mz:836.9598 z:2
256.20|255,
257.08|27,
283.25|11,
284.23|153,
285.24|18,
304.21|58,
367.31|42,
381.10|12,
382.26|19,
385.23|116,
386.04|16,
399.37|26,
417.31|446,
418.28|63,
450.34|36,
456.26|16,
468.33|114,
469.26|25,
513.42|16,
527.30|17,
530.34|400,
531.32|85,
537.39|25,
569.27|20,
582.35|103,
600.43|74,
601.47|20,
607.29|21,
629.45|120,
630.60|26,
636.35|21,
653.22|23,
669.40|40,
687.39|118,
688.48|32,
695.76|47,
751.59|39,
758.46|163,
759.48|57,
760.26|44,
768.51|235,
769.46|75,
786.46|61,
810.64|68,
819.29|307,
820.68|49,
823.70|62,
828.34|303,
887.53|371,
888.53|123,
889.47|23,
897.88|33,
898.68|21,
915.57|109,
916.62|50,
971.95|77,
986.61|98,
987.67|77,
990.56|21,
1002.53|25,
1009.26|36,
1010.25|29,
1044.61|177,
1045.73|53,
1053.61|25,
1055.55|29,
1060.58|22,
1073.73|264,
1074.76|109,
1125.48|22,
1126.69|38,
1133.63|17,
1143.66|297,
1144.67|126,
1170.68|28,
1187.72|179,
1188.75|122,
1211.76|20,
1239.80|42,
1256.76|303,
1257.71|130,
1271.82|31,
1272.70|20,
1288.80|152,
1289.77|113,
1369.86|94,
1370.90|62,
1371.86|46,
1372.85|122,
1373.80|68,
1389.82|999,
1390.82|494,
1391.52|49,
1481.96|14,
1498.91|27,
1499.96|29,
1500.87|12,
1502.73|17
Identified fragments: 304.21 (y2), 417.31 (y3), 530.34 (y4), 629.45 (y5), 758.46 (y6), 887.53 (y7), 986.61 (y8), 1073.73 (y9), 537.39 (y9++), 1187.72 (y10), 1288.80 (y11), 1389.82 (y12), 284.23 (b2), 385.23 (b3), 600.43 (b5), 687.39 (b6), 786.46 (b7), 915.57 (b8), 1044.61 (b9), 1143.66 (b10), 1256.76 (b11), 1369.86 (b12), 1498.91 (b13), 399.37 (y3-H2O), 1055.55 (y9-H2O), 1170.68 (y10-NH3), 1372.85 (y12-NH3), 367.31 (b3-H2O), 468.33 (b4-H2O), 582.35 (b5-H2O), 669.40 (b6-H2O), 768.51 (b7-H2O), 1126.69 (b10-NH3), 1239.80 (b11-NH3), 256.20 (a2), 828.34 (precursor-H2O++), 386.04 (b3 13C), 418.28 (y3 13C), 469.26 (b4-H2O 13C), 531.32 (y4 13C), 601.47 (b5 13C), 630.60 (y5 13C), 688.48 (b6 13C), 759.48 (y6 13C), 888.53 (y7 13C), 916.62 (b8 13C), 987.67 (y8 13C), 1045.73 (b9 13C), 1074.76 (y9 13C), 1144.67 (b10 13C), 1188.75 (y10 13C), 1257.71 (b11 13C), 1289.77 (y11 13C), 1370.90 (b12 13C), 1373.80 (y12-NH3 13C), 1390.82 (y12 13C), 1499.96 (b13 13C)
Possible identities: {"(cam)-LITTNSVEEVILER": 0.70}
Neutral mass: 1671.905 Da

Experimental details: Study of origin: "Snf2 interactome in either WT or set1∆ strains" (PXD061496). Sampled organism(s): Saccharomyces cerevisiae. Sample conditions: material: Snf2-GFP affinity purification; extract: GFP nanobody pull-down, in-gel trypsin digest. Proteins were proteolysed with trypsin. MS/MS acquired on Orbitrap Fusion. The fragment scans are low resolution (about ±0.5 m/z).